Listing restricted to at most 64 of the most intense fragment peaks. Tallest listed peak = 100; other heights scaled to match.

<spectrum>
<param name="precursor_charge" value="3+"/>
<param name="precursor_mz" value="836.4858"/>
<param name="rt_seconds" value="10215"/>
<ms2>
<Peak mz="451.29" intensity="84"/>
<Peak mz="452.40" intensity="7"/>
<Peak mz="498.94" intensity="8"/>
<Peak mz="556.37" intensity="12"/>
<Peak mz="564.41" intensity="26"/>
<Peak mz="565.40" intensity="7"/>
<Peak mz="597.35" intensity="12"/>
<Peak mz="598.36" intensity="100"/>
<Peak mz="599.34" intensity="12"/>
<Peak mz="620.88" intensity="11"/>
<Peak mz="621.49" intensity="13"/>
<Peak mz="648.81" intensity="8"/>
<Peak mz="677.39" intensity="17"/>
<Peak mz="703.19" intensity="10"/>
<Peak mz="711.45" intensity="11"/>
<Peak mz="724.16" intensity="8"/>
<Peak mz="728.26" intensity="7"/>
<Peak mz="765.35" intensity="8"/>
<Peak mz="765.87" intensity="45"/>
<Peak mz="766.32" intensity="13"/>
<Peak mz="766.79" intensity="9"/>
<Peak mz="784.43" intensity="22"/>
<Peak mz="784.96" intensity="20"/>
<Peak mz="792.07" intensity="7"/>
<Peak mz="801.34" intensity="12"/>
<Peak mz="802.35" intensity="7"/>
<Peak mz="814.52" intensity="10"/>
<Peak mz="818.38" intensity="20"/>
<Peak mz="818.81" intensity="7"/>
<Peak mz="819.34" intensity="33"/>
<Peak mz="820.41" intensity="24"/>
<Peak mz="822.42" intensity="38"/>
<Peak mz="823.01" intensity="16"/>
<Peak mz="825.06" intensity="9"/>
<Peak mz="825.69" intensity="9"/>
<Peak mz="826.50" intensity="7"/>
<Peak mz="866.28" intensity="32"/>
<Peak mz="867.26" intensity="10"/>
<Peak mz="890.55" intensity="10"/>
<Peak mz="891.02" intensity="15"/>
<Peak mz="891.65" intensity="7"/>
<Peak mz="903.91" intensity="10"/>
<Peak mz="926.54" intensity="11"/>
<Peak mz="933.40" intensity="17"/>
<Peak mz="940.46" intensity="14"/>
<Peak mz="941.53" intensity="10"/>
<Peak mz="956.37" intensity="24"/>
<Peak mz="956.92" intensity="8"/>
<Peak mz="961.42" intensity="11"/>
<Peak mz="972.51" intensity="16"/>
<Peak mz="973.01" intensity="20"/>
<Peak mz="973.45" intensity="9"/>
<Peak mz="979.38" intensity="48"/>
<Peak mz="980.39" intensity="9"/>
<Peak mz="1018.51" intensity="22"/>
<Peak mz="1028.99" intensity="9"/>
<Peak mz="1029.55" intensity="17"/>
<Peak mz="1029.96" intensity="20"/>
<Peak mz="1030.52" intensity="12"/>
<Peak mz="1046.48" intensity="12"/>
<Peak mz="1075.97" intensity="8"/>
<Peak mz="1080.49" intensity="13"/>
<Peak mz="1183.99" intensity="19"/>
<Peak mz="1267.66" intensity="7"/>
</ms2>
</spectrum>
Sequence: DLADELALVDVIEDK[TMTpro]LK[TMTpro] 0.99
Error: -1.4 ppm | Source protein: L-lactate dehydrogenase A chain (LDHA, P00338) | Organism: Homo sapiens | Residues the ladder does not order: D1-L6, L8-V9, D10-V11, E13-D14
Peaks accounted for:
  451.29 y1+
  564.41 y2+
  498.94 y3++
  620.88 y5++
  677.39 y6++
  784.43 y8++
  891.02 y10++
  926.54 y11++
  728.26 b7+
  940.46 b9+
  1267.66 b12+
  972.51 b15++
  1029.55 b16++
  556.37 y4++ or y9+++
  452.40 y1+ 13C
  565.40 y2+ 13C
  941.53 b9+ 13C

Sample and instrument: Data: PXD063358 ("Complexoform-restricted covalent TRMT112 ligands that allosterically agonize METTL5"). Source species: Homo sapiens. Experimental condition: strain: Ramos; material: cells; extract: streptavidin enrichment of probe-labelled proteins (protein-directed ABPP); method: TMT multiplex, MS3, Orbitrap; multiplexed conditions: DMSO or competitors FWG-1A, FWG-1B, FWG-2A, FWG-2B (50 µM, 3 h) followed by alkyne probes FWG-3A, FWG-3B, FWG-4A, FWG-4B (10 µM, 1 h); fraction: 06. Protein cleavage by trypsin. The data were collected using CID fragmentation. Fragment m/z values are accurate only to about 0.5.